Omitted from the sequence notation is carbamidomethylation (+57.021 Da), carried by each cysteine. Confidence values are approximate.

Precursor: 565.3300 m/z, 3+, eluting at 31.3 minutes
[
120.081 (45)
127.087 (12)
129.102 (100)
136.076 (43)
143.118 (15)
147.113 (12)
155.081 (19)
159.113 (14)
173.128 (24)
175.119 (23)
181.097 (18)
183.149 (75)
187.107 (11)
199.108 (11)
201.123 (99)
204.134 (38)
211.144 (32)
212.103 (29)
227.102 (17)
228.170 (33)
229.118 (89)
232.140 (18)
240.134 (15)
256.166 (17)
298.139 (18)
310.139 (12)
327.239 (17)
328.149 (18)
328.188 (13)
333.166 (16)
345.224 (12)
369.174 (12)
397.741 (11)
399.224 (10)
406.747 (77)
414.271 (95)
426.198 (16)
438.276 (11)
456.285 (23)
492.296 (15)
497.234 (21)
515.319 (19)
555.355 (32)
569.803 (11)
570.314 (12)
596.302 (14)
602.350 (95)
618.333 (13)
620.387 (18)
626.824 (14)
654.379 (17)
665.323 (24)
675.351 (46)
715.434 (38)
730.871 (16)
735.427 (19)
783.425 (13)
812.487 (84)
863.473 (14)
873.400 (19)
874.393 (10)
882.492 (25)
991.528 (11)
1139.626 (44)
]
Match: VEVKVPTEPLSTPLGK
Certainty: 99%
Modified residues: none | Formula: C77H132N18O24 | From protein: V-set and immunoglobulin domain-containing protein 2 (VSIG2, Q96IQ7) | Residues: 24-39 | Species: Homo sapiens | Neutral mass: 1692.968 Da | Order taken from the database: V1-E2, P6-E8
Ions assigned: 147.113 [y1]; 204.134 [y2]; 159.113 [y3²⁺]; 414.271 [y4]; 515.319 [y5]; 602.350 [y6]; 715.434 [y7]; 812.487 [y8]; 406.747 [y8²⁺]; 1139.626 [y11]; 570.314 [y11²⁺]; 229.118 [b2]; 328.188 [b3]; 456.285 [b4]; 555.355 [b5]; 882.492 [b8]; 129.102 [y1-H2O]; 187.107 [y2-NH3]; 397.741 [y8-H2O²⁺]; 201.123 [a2]; 181.097 [internal-PT-H2O]; 183.149 [internal-PL-CO]; 199.108 [internal-PT]; 211.144 [internal-PL]; 227.102 [internal-EP]; 228.170 [internal-VK]; 310.139 [internal-PTE-H2O]; 327.239 [internal-VKV]; 328.149 [internal-PTE]; 399.224 [internal-PLST]

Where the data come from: Source species: Homo sapiens. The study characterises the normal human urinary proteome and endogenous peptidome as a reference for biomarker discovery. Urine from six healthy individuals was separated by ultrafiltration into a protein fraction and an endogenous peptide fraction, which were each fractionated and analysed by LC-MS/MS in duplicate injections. Sample details: material: urine; clinical group: healthy; extract: protein fraction (ultrafiltration retentate, digested); fraction: fraction 6; method: LC-MS/MS, Q Exactive. The spectra were recorded with HCD fragmentation.